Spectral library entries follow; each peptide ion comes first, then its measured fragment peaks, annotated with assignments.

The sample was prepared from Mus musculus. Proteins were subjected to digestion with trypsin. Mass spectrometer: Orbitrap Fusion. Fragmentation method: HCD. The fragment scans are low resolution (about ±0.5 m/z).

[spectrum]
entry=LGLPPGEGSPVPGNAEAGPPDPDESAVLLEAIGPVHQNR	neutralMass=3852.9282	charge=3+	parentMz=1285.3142
mz:129.1 ab:0.02
mz:130.1 ab:0.01
mz:136.0 ab:0.01
mz:147.1 ab:0.01
mz:175.2 ab:0.04 y1
mz:199.1 ab:0.01
mz:211.2 ab:0.01
mz:227.1 ab:0.02
mz:268.2 ab:0.03
mz:269.1 ab:0.02
mz:284.2 ab:0.03 b3
mz:289.1 ab:0.03 y2
mz:342.2 ab:0.01
mz:353.3 ab:0.04 a4
mz:354.3 ab:0.02
mz:371.2 ab:0.02
mz:381.2 ab:0.06 b4
mz:394.2 ab:0.01
mz:404.3 ab:0.02 y7^2+
mz:417.2 ab:0.04 y3
mz:438.2 ab:0.02
mz:439.3 ab:0.02
mz:455.3 ab:0.02
mz:497.0 ab:0.03
mz:501.2 ab:0.02
mz:507.2 ab:0.02
mz:525.3 ab:0.06
mz:526.3 ab:0.02
mz:554.3 ab:0.04 y4
mz:561.2 ab:0.02
mz:617.5 ab:0.03
mz:628.3 ab:0.03
mz:664.4 ab:0.05 b7
mz:665.4 ab:0.03
mz:674.1 ab:0.02 y12^2+
mz:693.4 ab:0.02 a8
mz:721.3 ab:0.17 b8
mz:722.4 ab:0.08 b8 13C
mz:750.4 ab:0.09 y6
mz:751.3 ab:0.04 y6 13C
mz:790.5 ab:0.04
mz:791.4 ab:0.03
mz:807.4 ab:0.20 y7
mz:808.4 ab:0.19
mz:809.4 ab:0.07
mz:810.3 ab:0.04
mz:867.4 ab:0.04
mz:879.5 ab:0.02
mz:906.5 ab:0.05
mz:920.5 ab:0.07 y8
mz:973.3 ab:0.19 y18^2+
mz:974.2 ab:0.07
mz:991.6 ab:0.07 y9
mz:992.6 ab:0.05 y9 13C
mz:1004.5 ab:0.13 b11
mz:1005.6 ab:0.08 b11 13C
mz:1012.9 ab:0.04
mz:1021.7 ab:0.06
mz:1027.6 ab:0.06
mz:1028.4 ab:0.06
mz:1127.8 ab:0.20 y21^2+
mz:1128.8 ab:0.13
mz:1185.3 ab:0.13 y36-H2O^3+ or y36-NH3^3+
mz:1186.0 ab:0.12
mz:1191.3 ab:1.00
mz:1192.1 ab:0.54 y23^2+
mz:1229.3 ab:0.06
mz:1233.6 ab:0.04 y11
mz:1234.6 ab:0.04 y11 13C
mz:1280.0 ab:0.05
mz:1306.9 ab:0.03
mz:1317.6 ab:0.05
mz:1318.7 ab:0.03
mz:1346.8 ab:0.04 y12
mz:1347.7 ab:0.03 y12 13C
mz:1348.8 ab:0.03
mz:1412.7 ab:0.02
mz:1417.5 ab:0.01
mz:1418.9 ab:0.02
mz:1426.0 ab:0.06
mz:1426.8 ab:0.07
mz:1446.8 ab:0.02
mz:1524.8 ab:0.01
mz:1541.8 ab:0.01
mz:1549.9 ab:0.01
Conf.: near certain

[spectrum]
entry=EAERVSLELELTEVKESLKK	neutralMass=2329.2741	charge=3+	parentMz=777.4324
mz:129.1 ab:0.26 y1-H2O
mz:130.1 ab:0.09
mz:147.1 ab:0.17 y1
mz:173.1 ab:0.09 a2
mz:175.1 ab:0.11
mz:183.1 ab:0.09 b2-H2O
mz:200.2 ab:0.12
mz:201.1 ab:0.07 b2
mz:211.2 ab:0.07
mz:215.1 ab:0.06
mz:228.2 ab:0.06
mz:243.1 ab:0.06
mz:311.2 ab:0.06
mz:325.3 ab:0.08
mz:326.1 ab:0.04
mz:329.2 ab:0.07
mz:330.2 ab:0.04 b3
mz:331.2 ab:0.06
mz:400.3 ab:0.08
mz:439.2 ab:0.04
mz:458.0 ab:0.11 b8^2+
mz:475.4 ab:0.04 y4
mz:481.0 ab:0.04 y8^2+
mz:486.2 ab:0.04 b4
mz:531.4 ab:0.10 y9^2+
mz:567.0 ab:0.12
mz:577.6 ab:0.13
mz:578.9 ab:0.18 b10^2+ or y10-H2O^2+
mz:587.7 ab:0.09 y10^2+
mz:599.3 ab:0.14
mz:604.4 ab:0.07 y5
mz:625.6 ab:0.10
mz:631.6 ab:0.46
mz:667.9 ab:0.09 y17^3+
mz:676.7 ab:0.08
mz:677.6 ab:0.07
mz:732.5 ab:0.17 y6
mz:735.2 ab:0.07
mz:769.3 ab:0.08
mz:771.8 ab:1.00 parent-H2O^3+
mz:830.5 ab:0.07
mz:831.5 ab:0.14 y7
mz:849.6 ab:0.08
mz:886.6 ab:0.07 a8
mz:889.7 ab:0.08
mz:898.3 ab:0.11
mz:914.5 ab:0.31 b8
mz:915.5 ab:0.13 b8 13C
mz:937.7 ab:0.15
mz:946.7 ab:0.20
mz:947.6 ab:0.13
mz:960.5 ab:0.16 y8
mz:1027.6 ab:0.14 b9
mz:1028.6 ab:0.16 b18^2+
mz:1051.8 ab:0.11
mz:1061.6 ab:0.22 y9
mz:1062.6 ab:0.08 y9 13C
mz:1092.8 ab:0.22 b19^2+
mz:1101.7 ab:0.09
mz:1153.6 ab:0.28
mz:1154.6 ab:0.22
mz:1156.6 ab:0.24 b10
mz:1157.6 ab:0.14 b10 13C
mz:1174.7 ab:0.08 y10
mz:1224.7 ab:0.06
mz:1225.7 ab:0.03
mz:1226.7 ab:0.02
mz:1242.6 ab:0.02
mz:1269.7 ab:0.07 b11
mz:1270.6 ab:0.04 b11 13C
mz:1303.7 ab:0.03 y11
mz:1304.8 ab:0.03 y11 13C
mz:1352.7 ab:0.03 b12-H2O
mz:1353.9 ab:0.02 b12-H2O 13C
mz:1370.7 ab:0.01 b12
mz:1371.7 ab:0.01 b12 13C
mz:1499.7 ab:0.02 b13
Conf.: near certain

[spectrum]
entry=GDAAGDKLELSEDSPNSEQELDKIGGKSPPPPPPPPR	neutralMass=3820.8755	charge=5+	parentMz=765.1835
mz:127.1 ab:0.06
mz:129.1 ab:0.20
mz:157.1 ab:0.07 y1-H2O
mz:159.1 ab:0.06
mz:173.1 ab:0.11 b2
mz:185.1 ab:0.07 y3^2+
mz:212.1 ab:0.08
mz:217.1 ab:0.12
mz:243.2 ab:0.07
mz:244.0 ab:0.29 b3
mz:269.1 ab:0.06
mz:282.3 ab:0.12 y5^2+
mz:315.1 ab:0.10 b4
mz:330.5 ab:0.14
mz:331.2 ab:0.09
mz:332.2 ab:0.10
mz:379.4 ab:0.44 y7^2+
mz:396.2 ab:0.05
mz:428.0 ab:0.41 y8^2+
mz:429.0 ab:0.07
mz:466.4 ab:0.24 y4
mz:467.3 ab:0.06 y4 13C
mz:476.4 ab:1.00 y9^2+
mz:477.4 ab:0.16
mz:520.0 ab:0.11 y10^2+
mz:527.6 ab:0.07
mz:563.4 ab:0.36 y5
mz:564.3 ab:0.16 y5 13C
mz:586.5 ab:0.08
mz:592.6 ab:0.11
mz:609.4 ab:0.13
mz:610.2 ab:0.14
mz:652.6 ab:0.10
mz:660.4 ab:0.39 y6
mz:661.4 ab:0.19 y6 13C
mz:685.6 ab:0.11
mz:742.1 ab:0.16 y21^3+
mz:743.1 ab:0.20
mz:757.5 ab:0.41 y7
mz:758.4 ab:0.26 y7 13C
mz:812.3 ab:0.58 y23^3+
mz:812.9 ab:0.37
mz:841.4 ab:0.25 y24^3+
mz:854.5 ab:0.34 y8
mz:857.5 ab:0.27 b9
mz:879.4 ab:0.24
mz:951.6 ab:0.32 y9
mz:952.4 ab:0.27
mz:968.5 ab:0.13
mz:969.5 ab:0.16
mz:970.5 ab:0.25 b10
mz:971.5 ab:0.15 b10 13C
mz:1004.4 ab:0.11 y19^2+
mz:1038.6 ab:0.16 y10
mz:1039.5 ab:0.18 b11-H2O
mz:1040.5 ab:0.11
mz:1041.5 ab:0.11
mz:1058.5 ab:0.11
mz:1112.9 ab:0.12
mz:1145.6 ab:0.04
mz:1154.6 ab:0.06
mz:1169.8 ab:0.07
mz:1174.9 ab:0.04
mz:1186.6 ab:0.05 b12
mz:1217.8 ab:0.05 y23^2+
mz:1218.6 ab:0.05
mz:1220.0 ab:0.03
mz:1252.8 ab:0.03
mz:1279.3 ab:0.03
mz:1282.7 ab:0.05
mz:1301.7 ab:0.04 b13
mz:1303.4 ab:0.02
mz:1304.7 ab:0.06
mz:1319.3 ab:0.03
mz:1388.5 ab:0.05 b14
mz:1389.5 ab:0.04 b14 13C
mz:1448.4 ab:0.02
mz:1466.8 ab:0.01
mz:1484.6 ab:0.01
mz:1485.7 ab:0.01 b15
Conf.: near certain

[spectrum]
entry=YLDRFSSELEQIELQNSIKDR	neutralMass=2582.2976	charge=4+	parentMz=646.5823
mz:129.1 ab:1.00
mz:131.2 ab:0.62
mz:136.1 ab:0.88 imm. Y
mz:147.1 ab:0.44
mz:159.1 ab:0.92
mz:185.1 ab:0.43
mz:201.2 ab:0.41
mz:215.2 ab:0.67
mz:227.2 ab:0.31
mz:243.2 ab:0.50
mz:249.2 ab:0.38 a2
mz:275.2 ab:0.36
mz:301.2 ab:0.25
mz:354.1 ab:0.18
mz:356.3 ab:0.19
mz:357.3 ab:0.17
mz:371.2 ab:0.26
mz:397.3 ab:0.16
mz:403.5 ab:0.54
mz:418.3 ab:0.24 y3
mz:430.9 ab:0.24 y7^2+
mz:442.6 ab:0.31
mz:487.5 ab:0.59 y8^2+
mz:492.4 ab:0.26
mz:540.5 ab:0.31
mz:542.4 ab:0.31
mz:543.2 ab:0.36
mz:552.0 ab:0.99 y9^2+
mz:556.4 ab:0.28 b9^2+
mz:557.5 ab:0.32
mz:608.6 ab:0.82 y10^2+
mz:663.5 ab:0.77
mz:672.6 ab:0.56 y11^2+
mz:687.5 ab:0.75
mz:719.5 ab:0.54
mz:732.5 ab:0.56 y6
mz:737.1 ab:0.69 y12^2+
mz:739.1 ab:0.71
mz:751.9 ab:0.52
mz:788.6 ab:0.56
mz:800.4 ab:0.38
mz:806.4 ab:0.46 b13^2+
mz:844.5 ab:0.38
mz:860.5 ab:0.51 y7
mz:865.6 ab:0.38
mz:891.8 ab:0.40
mz:913.5 ab:0.32
mz:916.4 ab:0.56
mz:919.5 ab:0.27
mz:973.6 ab:0.28 y8
mz:998.5 ab:0.95 b8
mz:999.5 ab:0.56 b8 13C
mz:1000.5 ab:0.20
mz:1017.7 ab:0.29
mz:1020.7 ab:0.20
mz:1041.5 ab:0.20
mz:1092.5 ab:0.22
mz:1093.5 ab:0.17
mz:1102.6 ab:0.27 y9
mz:1103.6 ab:0.20 y9 13C
mz:1111.5 ab:0.35 b9
mz:1112.6 ab:0.28 b9 13C
mz:1175.0 ab:0.12
mz:1196.5 ab:0.12 b20-H2O^2+ or b20-NH3^2+
mz:1202.5 ab:0.08
mz:1203.6 ab:0.10
mz:1204.7 ab:0.07
mz:1240.6 ab:0.21 b10
mz:1241.6 ab:0.21
mz:1242.6 ab:0.08
mz:1300.7 ab:0.08
mz:1301.7 ab:0.04
mz:1309.6 ab:0.06
mz:1368.7 ab:0.06 b11
mz:1369.7 ab:0.07
mz:1370.6 ab:0.04
mz:1413.7 ab:0.02
mz:1437.6 ab:0.01
mz:1439.7 ab:0.01
mz:1447.6 ab:0.02
mz:1454.9 ab:0.01
mz:1481.0 ab:0.02
mz:1520.6 ab:0.01
mz:1530.6 ab:0.01
Conf.: near certain